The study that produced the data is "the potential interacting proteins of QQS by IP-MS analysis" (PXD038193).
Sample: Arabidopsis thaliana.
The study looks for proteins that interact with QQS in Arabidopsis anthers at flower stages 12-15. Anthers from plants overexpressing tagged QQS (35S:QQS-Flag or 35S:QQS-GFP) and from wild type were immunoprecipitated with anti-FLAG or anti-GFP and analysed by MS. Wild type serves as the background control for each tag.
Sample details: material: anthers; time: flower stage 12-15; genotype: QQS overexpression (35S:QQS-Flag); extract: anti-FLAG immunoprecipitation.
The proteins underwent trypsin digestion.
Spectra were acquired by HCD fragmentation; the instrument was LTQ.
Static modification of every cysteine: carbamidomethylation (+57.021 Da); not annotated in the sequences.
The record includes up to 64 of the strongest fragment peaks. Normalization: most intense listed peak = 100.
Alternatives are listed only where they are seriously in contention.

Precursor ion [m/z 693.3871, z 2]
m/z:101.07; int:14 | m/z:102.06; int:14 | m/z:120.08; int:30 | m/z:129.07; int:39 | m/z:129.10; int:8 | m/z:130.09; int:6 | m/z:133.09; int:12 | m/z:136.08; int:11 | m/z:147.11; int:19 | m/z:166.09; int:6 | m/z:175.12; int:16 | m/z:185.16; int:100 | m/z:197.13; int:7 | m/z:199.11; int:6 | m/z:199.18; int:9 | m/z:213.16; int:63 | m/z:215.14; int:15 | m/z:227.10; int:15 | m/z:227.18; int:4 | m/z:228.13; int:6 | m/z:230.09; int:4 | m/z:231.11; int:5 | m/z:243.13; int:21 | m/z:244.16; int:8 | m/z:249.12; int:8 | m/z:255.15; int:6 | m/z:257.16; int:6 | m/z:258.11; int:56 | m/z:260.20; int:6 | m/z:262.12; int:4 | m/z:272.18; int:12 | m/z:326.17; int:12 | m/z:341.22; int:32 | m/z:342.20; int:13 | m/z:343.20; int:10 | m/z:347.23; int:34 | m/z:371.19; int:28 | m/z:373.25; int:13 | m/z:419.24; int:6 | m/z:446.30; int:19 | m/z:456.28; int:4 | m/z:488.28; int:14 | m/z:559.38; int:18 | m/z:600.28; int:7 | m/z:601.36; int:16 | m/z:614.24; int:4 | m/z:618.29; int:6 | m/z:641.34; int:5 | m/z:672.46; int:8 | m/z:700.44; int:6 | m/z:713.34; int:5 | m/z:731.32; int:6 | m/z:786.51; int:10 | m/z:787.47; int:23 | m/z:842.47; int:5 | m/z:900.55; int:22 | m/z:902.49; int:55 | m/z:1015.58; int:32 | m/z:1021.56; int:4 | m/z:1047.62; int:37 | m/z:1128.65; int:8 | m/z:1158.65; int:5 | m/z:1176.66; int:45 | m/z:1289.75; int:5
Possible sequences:
* GAELIDSVLDVVR	99%
Modified residues: none; Calculated monoisotopic mass: 1384.7562 Da; Error: +2.5 ppm; Matched intensity: 34%; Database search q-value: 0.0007; Measured neutral mass: 1384.760 Da; Cleavage: one end was not made by the enzyme
Identified fragments: b3 = 258.11, y8 = 902.49, b2 = 129.07, y9 = 1015.58, b4 = 371.19, y7 = 787.47, y5 = 601.36, y1 = 175.12, immonium E = 102.06, y4 = 488.28, a2 = 101.07, y3 = 373.25, y6-NH3^2 = 342.20, a4 = 343.20, y6 = 700.44, y2-NH3 = 257.16